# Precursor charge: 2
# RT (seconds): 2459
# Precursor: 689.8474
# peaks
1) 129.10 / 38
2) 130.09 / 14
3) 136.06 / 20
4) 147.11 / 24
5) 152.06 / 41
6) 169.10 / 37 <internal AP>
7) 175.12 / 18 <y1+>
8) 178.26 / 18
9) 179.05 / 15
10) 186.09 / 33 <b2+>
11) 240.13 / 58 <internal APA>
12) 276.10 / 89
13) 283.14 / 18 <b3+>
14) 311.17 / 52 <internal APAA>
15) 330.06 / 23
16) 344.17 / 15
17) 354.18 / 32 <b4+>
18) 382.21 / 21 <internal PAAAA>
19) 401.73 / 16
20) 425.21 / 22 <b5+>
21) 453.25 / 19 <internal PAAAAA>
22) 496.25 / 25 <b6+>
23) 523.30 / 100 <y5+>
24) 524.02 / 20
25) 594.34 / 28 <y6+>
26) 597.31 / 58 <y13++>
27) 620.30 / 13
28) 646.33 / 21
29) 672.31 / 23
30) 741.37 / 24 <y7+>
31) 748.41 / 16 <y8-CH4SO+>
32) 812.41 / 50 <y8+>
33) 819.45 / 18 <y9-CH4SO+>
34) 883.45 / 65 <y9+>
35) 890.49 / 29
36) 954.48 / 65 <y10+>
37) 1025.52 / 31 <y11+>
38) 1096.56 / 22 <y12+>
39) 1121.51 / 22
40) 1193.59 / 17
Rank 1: (+43.01)-AAPAAAAAM(+15.99)APPGPR [good, 85%]
Calculated monoisotopic mass: 1377.6823 Da | Explained intensity: 64% | From protein: Dihydrolipoyllysine-residue acetyltransferase component of pyruvate dehydrogenase complex, mitochondrial (Dlat, Q8BMF4) | Location: 392-406 | Neutral mass: 1377.680 Da

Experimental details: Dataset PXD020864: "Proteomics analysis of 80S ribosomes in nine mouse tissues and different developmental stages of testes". The biological material was derived from Mus musculus. Recorded for this sample: material: kidney; time: adult; extract: 80S ribosome (monosome) proteins. enzyme=trypsin. Precursors were fragmented using HCD; instrument: Orbitrap Fusion Lumos.